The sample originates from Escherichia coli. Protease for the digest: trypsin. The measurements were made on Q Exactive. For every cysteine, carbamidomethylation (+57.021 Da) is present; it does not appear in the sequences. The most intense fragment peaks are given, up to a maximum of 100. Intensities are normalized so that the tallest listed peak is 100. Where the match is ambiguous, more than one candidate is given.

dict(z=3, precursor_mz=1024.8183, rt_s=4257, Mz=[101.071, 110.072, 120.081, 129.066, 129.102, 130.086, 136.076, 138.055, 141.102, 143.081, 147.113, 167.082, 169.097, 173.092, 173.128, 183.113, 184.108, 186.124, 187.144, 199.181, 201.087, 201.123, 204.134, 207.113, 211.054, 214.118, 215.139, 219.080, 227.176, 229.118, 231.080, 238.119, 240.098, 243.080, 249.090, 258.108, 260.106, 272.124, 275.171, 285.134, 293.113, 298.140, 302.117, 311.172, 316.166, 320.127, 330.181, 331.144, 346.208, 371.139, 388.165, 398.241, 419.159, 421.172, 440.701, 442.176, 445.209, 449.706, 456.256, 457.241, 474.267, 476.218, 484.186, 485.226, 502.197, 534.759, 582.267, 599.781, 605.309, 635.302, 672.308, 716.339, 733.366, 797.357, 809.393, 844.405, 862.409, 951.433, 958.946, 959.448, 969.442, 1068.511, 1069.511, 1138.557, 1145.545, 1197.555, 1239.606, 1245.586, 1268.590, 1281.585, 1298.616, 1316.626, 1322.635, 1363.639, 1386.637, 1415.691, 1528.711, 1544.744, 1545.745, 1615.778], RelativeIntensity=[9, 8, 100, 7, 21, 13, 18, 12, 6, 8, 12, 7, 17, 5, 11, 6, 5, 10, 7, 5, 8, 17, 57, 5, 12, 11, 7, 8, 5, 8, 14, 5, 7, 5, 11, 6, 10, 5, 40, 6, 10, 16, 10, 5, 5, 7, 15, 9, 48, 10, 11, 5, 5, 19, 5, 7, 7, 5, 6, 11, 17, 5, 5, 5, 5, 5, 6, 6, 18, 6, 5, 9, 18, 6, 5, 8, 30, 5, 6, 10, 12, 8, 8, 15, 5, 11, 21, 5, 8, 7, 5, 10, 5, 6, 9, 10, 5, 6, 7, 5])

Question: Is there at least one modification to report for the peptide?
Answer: Yes, list oxidation on M17.

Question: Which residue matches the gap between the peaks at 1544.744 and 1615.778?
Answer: The peaks are 71.034 apart, matching alanine (A) with residue mass 71.037.

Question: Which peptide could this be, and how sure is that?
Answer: ISFPAEFHSQTAVEAAM[Oxidation]TLYEQMQAAGK
P(correct): 99%

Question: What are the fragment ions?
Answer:
101.07 imm. Q
110.07 imm. H
120.08 imm. F
129.07 internal AG
129.10 y1-H2O
130.09 y1-NH3
136.08 imm. Y
141.10 internal PA-CO
143.08 internal AA
147.11 y1
169.10 internal PA
173.09 internal TA
173.13 a2
183.11 b2-H2O
186.12 y2-H2O
187.14 internal TL-CO
201.09 internal AE
201.12 b2
204.13 y2
215.14 internal TL
219.08 internal AM[Oxidation]
229.12 internal VE
231.08 internal M[Oxidation]T-H2O
240.10 internal EQ-H2O
249.09 internal M[Oxidation]T
258.11 internal EQ
260.11 internal QM
272.12 internal EAA
275.17 y3
285.13 internal FH
293.11 internal YE
298.14 internal PAE
302.12 internal AM[Oxidation]T-H2O
316.17 internal FPA
320.13 internal AM[Oxidation]T
330.18 b3-H2O
331.14 internal MQA
346.21 y4
388.17 internal QMQ
419.16 internal EAAM[Oxidation]
421.17 internal YEQ
445.21 internal FPAE
457.24 y5-NH3
474.27 y5
582.27 internal PAEFH
605.31 y6
716.34 y7-NH3
733.37 y7
844.41 y8-H2O
862.41 y8
958.95 b18-H2O^2+
959.45 b18-H2O^2+ M+1
1138.56 y10
1239.61 y11
1245.59 b11
1298.62 b12-H2O
1316.63 b12
1322.64 y12-CH4SO
1386.64 y12
1415.69 b13
1528.71 y14
1544.74 b14
1545.75 b14 M+1
1615.78 b15

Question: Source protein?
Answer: 2-methylcitrate dehydratase (prpD, Q8X693), residues 285 to 312.

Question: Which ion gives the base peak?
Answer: The signal at m/z 120.081 is annotated imm. F: the immonium ion of phenylalanine.